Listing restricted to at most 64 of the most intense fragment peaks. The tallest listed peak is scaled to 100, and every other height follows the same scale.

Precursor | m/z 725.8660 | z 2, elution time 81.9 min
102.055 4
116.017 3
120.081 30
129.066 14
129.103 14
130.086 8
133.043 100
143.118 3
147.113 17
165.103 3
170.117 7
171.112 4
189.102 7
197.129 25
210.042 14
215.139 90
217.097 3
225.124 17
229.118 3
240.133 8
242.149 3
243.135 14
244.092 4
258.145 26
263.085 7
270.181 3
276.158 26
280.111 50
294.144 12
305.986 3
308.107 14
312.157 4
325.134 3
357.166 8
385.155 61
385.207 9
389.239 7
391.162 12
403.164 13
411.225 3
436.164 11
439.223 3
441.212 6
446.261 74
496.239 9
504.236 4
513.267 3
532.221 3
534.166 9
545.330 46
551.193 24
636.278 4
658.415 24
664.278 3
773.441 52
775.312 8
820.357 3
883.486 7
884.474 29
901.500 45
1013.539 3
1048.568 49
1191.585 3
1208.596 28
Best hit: EIC[Carbamidomethyl]FQDIVGIEK
ID confidence: firm
Elemental formula: C64H103N15O21S
Mass error: +0.1 ppm
Explained intensity: 84%
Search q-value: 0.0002
Source protein: Spore coat protein (sipL, Q181G7)
Protein positions: 157-168
Residues whose order the peaks leave open: E1-I2
Fragment ions:
  102.055 a1
  120.081 immonium F
  129.103 y1-H2O
  130.086 y1-NH3
  133.043 immonium C(cam)
  143.118 internal-GI-CO
  147.113 y1
  171.112 internal-GI
  215.139 a2
  225.124 b2-H2O
  229.118 internal-DI
  243.135 b2
  244.092 internal-QD
  258.145 y2-H2O
  270.181 internal-IVG
  276.158 y2
  280.111 internal-C[Carbamidomethyl]F-CO
  308.107 internal-C[Carbamidomethyl]F
  385.155 b3-H2O
  385.207 internal-DIVG
  389.239 y3
  391.162 internal-FQD
  403.164 b3
  436.164 internal-C[Carbamidomethyl]FQ
  446.261 y4
  532.221 b4-H2O
  545.330 y5
  551.193 internal-C[Carbamidomethyl]FQD
  658.415 y6
  773.441 y7
  775.312 b6-H2O
  883.486 y8-H2O
  884.474 y8-NH3
  901.500 y8
  1048.568 y9
  1208.596 y10

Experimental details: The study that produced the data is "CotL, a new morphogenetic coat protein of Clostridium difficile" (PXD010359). Source species: Clostridioides difficile 630. Sample conditions: strain: 630; material: spores; extract: total spore proteins, urea 8 M. The proteins had been digested by trypsin. Note that the data were acquired on Q Exactive HF with HCD fragmentation.